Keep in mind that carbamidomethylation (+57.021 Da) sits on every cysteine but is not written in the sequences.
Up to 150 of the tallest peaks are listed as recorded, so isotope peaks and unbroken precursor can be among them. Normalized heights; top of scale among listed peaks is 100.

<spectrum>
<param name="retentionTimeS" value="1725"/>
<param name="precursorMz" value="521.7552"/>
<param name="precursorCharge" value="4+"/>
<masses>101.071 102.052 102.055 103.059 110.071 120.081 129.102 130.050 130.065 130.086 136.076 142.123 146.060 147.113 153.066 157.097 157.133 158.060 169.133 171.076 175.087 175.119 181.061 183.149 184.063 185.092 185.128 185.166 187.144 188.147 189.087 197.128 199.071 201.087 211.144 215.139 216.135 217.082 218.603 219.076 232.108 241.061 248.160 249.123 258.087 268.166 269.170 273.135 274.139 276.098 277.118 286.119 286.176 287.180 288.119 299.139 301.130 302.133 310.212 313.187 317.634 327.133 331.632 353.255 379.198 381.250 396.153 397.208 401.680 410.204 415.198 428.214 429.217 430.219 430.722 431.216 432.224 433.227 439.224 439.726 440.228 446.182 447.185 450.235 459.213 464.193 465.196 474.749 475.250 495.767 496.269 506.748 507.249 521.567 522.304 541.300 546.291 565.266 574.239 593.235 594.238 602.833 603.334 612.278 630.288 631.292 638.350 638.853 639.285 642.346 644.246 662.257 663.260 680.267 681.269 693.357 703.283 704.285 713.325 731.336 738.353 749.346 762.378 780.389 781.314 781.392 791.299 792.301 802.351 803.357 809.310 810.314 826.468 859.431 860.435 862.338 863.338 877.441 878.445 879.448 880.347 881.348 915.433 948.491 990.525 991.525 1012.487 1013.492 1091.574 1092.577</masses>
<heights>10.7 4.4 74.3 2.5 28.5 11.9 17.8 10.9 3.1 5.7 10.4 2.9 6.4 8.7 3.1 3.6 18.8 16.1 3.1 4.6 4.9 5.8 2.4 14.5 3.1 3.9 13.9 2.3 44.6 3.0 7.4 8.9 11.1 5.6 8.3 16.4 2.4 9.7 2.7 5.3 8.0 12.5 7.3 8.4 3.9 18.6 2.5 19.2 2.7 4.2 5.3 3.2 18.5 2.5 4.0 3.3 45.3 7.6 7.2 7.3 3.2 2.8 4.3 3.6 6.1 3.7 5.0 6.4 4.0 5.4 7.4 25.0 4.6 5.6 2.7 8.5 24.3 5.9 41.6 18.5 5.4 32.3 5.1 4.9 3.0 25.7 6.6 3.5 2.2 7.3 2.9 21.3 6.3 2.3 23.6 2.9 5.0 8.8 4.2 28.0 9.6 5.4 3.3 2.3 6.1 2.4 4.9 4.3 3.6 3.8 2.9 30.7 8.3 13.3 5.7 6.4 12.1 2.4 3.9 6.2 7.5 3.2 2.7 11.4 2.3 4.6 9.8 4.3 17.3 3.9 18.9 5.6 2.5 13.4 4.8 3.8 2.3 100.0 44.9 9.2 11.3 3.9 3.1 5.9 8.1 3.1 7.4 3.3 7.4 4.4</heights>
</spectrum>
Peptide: HYYESEALTIPSKDW[+15.9949]TK (90%)
Formula: C95H138N22O31
Monoisotopic mass: 2082.9898 Da
Mass error: +0.9 ppm
Intensity explained: 76%
Fragment assignments: y7 877.441, E immonium 102.055, b2 301.130, y7 isotope 878.445, int. LT-CO 187.144, y7++ 439.224, b3-H2O 446.182, b5-H2O 662.257, H immonium 110.071, b4 593.235, b3 464.193, int. PSKD 428.214, y3-H2O 432.224, a2 273.135, b6 809.310, int. AL-CO 157.133, int. ALT-H2O 268.166, y7++ isotope 439.726, int. ALT 286.176, y1-H2O 129.102, int. LT 215.139, int. IP-CO 183.149, int. AL 185.128, y7-H2O 859.431, b5 680.267, y6 780.389, b7 880.347, int. ES-H2O 199.071, Y immonium 136.076, b6-H2O 791.299, int. ES 217.082, b4 isotope 594.238, y7 2nd isotope 879.448, int. LT-H2O 197.128, y4 565.266, y1 147.113, int. IP 211.144, b5-H2O isotope 663.260, y8 990.525, b2 isotope 302.133, y9 1091.574, int. ES-CO 189.087, int. PSK 313.187, y2 248.160, y8++ 495.767, b3 isotope 465.196, y5 693.357, int. PSKDW[+15.9949]T 731.336, int. PSKDW[+15.9949] 630.288, y3-H2O isotope 433.227, b5 isotope 681.269, y1-NH3 130.086, y7-H2O++ 430.219, b6 isotope 810.314, int. EA 201.087, y7++ 2nd isotope 440.228, y10++ 602.833, b3-H2O isotope 447.185, b6-H2O++ 396.153, y9++ 546.291, y3 450.235, y11++ 638.350, y7-H2O isotope 860.435, y6 isotope 781.392, int. PSKD isotope 429.217, y9 isotope 1092.577, b5-H2O++ 331.632, b6-H2O isotope 792.301, y11++ isotope 638.853, b4-H2O++ 288.119, b7 isotope 881.348, int. PS 185.092, b7-H2O 862.338, int. PS-CO 157.097, y10++ isotope 603.334, int. YY-CO 299.139, y8 isotope 991.525, int. LT-CO isotope 188.147, y8++ isotope 496.269, int. YY 327.133, y7-H2O++ isotope 430.722, y6-H2O 762.378, a2 isotope 274.139, int. ALT isotope 287.180, E immonium isotope 103.059, int. ALT-H2O isotope 269.170, int. SK 216.135, int. PSKDW[+15.9949] isotope 631.292, a6 781.314, b7-H2O isotope 863.338

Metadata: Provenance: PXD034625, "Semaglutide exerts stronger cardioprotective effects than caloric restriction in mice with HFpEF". The sample derives from Mus musculus. The sample: material: blood plasma. Digestion protease: trypsin. The spectra were recorded with HCD fragmentation.